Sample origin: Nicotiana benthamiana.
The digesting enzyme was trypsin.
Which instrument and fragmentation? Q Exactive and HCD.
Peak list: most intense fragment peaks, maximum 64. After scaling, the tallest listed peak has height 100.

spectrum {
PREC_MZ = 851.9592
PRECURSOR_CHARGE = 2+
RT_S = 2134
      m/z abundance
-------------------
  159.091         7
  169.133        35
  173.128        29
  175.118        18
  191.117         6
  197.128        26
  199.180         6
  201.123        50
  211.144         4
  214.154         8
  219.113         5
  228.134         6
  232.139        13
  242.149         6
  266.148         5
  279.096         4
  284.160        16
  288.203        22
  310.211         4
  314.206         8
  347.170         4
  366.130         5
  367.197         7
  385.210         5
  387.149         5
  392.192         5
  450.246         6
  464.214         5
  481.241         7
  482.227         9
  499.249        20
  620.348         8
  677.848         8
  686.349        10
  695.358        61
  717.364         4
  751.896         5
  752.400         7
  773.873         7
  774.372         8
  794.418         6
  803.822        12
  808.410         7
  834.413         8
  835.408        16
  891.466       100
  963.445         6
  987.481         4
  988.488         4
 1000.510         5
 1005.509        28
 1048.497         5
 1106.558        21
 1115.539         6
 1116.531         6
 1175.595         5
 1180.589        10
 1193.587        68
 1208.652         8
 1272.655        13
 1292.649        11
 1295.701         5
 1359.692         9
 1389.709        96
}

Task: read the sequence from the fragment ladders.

The precursor at m/z 851.9592 with charge 2+ has a neutral mass of 1701.904 Da.

y series, read from the C-terminus, beginning at water plus a proton (19.018):
y1 175.118: +156.100 = R
y2 232.139: +57.021 = G
y4 450.246: +218.107 = maybe A + F; order not shown
y6 620.348: +170.102 = maybe A + V, or G + L/I; order not shown
y8 794.418: +174.070 = a gap consistent with S + S
y9 891.466: +97.048 = P
y10 1005.509: +114.043 = N
y11 1106.558: +101.049 = T
y12 1193.587: +87.029 = S
y13 1292.649: +99.062 = V
y14 1389.709: +97.060 = P
Taking the last y ion from MH+ leaves 313.20 = an unresolved gap

Stepping through the b ions from the N-terminus, beginning from a proton (1.007):
b2 201.123: +200.116 = maybe L/I + S, or T + V; order not shown
b3 314.206: +113.083 = L/I

That gives {200.116}LPVSTNP{174.070}{170.102}{218.107}GR; these steps do not settle the rest. I and L are not distinguished.

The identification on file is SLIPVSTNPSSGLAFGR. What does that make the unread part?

Gap 200.116 -> SL (200.116)
Gap 174.070 -> SS (174.064)
Gap 170.102 -> GL (170.106)
Gap 218.107 -> AF (218.106)
Whole peptide: calculated 1701.905 Da, measured 1701.904.

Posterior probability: 99%
Identified fragments: int. PV-CO 169.133 | a2 173.128 | y1 175.118 | int. AF-CO 191.117 | int. PV 197.128 | b2 201.123 | int. IP 211.144 | int. AF 219.113 | y2 232.139 | int. GLA 242.149 | int. PVS-H2O 266.148 | int. PVS 284.160 | int. IPV 310.211 | b3 314.206 | int. PVST 385.210 | y4 450.246 | int. PVSTN 499.249 | y6 620.348 | y14-H2O++ 686.349 | y14++ 695.358 | y15++ 751.896 | y15++ isotope 752.400 | y8 794.418 | y9 891.466 | y10-NH3 988.488 | y10 1005.509 | y11 1106.558 | y12 1193.587 | y13 1292.649 | y14 1389.709